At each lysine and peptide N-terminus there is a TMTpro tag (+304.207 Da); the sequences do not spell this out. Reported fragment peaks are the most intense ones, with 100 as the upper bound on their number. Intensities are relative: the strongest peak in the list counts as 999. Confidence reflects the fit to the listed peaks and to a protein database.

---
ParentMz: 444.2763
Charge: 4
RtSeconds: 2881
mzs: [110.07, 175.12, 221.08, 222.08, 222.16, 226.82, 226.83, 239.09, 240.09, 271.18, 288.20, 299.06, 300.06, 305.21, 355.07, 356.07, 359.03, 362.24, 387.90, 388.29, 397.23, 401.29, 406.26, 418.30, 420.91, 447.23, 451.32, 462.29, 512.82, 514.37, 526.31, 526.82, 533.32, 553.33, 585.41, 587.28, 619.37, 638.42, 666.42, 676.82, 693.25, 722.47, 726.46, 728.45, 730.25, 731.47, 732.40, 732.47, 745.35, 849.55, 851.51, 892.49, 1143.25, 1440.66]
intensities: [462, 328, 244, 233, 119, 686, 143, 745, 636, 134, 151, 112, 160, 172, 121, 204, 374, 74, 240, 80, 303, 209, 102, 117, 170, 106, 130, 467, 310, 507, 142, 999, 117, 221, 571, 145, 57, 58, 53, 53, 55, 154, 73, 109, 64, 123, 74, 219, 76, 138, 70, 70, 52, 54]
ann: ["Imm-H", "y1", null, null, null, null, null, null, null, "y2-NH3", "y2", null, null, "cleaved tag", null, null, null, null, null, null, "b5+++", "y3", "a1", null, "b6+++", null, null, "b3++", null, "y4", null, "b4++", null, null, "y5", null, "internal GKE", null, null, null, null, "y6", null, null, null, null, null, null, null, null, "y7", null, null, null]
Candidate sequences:
1. EGKEHAILLR	99%
Modifications: only the fixed ones
Mass error: +0.2 ppm
Matched intensity: 42%
Bonds covered: 7 of 9
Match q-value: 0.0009
Protein match: Signal peptidase I (lepB, Q6MPK1)
Residues: 174-183
Measured neutral mass: 1773.076 Da

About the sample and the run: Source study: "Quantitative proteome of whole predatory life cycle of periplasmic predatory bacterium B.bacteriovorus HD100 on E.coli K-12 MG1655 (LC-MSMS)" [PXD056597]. The sample was sourced from Bdellovibrio bacteriovorus HD100. Conditions of this sample: strain: HD100 and K-12 MG1655; material: cell pellet; genotype: wild type; medium: Ca/HEPES buffer. Digestion was done with trypsin. The experiment used Orbitrap Fusion Lumos as its mass spectrometer.